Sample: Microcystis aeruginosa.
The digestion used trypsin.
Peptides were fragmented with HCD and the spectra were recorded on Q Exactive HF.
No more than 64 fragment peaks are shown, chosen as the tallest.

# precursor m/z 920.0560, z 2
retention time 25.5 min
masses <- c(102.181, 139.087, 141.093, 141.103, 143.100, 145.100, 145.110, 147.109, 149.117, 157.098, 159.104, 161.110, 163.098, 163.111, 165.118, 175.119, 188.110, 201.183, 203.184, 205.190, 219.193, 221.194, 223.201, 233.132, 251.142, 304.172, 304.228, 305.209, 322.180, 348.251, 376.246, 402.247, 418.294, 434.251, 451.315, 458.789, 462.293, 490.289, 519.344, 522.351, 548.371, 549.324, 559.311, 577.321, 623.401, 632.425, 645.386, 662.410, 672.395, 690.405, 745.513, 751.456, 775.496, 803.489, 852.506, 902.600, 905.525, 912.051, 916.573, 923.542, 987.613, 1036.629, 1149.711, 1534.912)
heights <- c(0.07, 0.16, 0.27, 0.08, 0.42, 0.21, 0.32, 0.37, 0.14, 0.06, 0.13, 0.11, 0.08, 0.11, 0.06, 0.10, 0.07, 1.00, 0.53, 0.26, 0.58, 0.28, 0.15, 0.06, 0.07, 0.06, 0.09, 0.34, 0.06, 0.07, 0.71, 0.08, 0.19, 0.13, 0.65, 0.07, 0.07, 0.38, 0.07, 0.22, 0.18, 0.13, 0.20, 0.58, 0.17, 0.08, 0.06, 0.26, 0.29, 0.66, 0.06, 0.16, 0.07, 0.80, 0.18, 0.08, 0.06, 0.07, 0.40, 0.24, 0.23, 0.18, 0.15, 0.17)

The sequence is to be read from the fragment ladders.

At charge 2+, a precursor m/z of 920.0560 gives a neutral mass of 1838.097 Da.

Starting from water plus a proton (19.018), the y series reads from the C-terminus:
y1 451.315: +432.297 = K(+304.21)
y2 522.351: +71.036 = A
y3 623.401: +101.050 = T
y? 751.456: +128.055 = possibly Q, or A + G
y? 852.506: +101.050 = T
y? 923.542: +71.036 = A
y? 1036.629: +113.087 = L/I
y? 1149.711: +113.082 = L/I
Remaining mass between the last y ion and MH+: 689.39 = an unread stretch

b series, read from the N-terminus, beginning at a proton (1.007):
b1 376.246: +375.239 = A with the terminal +304.21
b2 490.289: +114.043 = N
b3 577.321: +87.032 = S
b4 690.405: +113.084 = L/I
b5 803.489: +113.084 = L/I
b6 916.573: +113.084 = L/I
b7 987.613: +71.040 = A

Combined: (itraq8)-ANSLLLAT<128.055>TAK(itraq8). These steps give only the mass of each gap. Mass does not tell L from I, so L stands for either.

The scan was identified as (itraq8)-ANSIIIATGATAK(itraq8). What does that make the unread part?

GA weighs 128.059, for the gap of 128.055.
Calculated mass 1838.109 Da; observed 1838.097 Da.

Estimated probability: 0.99
Annotation: intact tag (305.209); a1 (348.251); b1 (376.246); y1 (451.315); a2 (462.293); b2 (490.289); y2 (522.351); a3 (549.324); b3-H2O (559.311); b3 (577.321); y3 (623.401); a4 (662.410); b4-H2O (672.395); b4 (690.405); y5 (751.456); a5 (775.496); b5 (803.489); y6 (852.506); y7-H2O (905.525); b6 (916.573); y7 (923.542); b7 (987.613); y8 (1036.629); y9 (1149.711)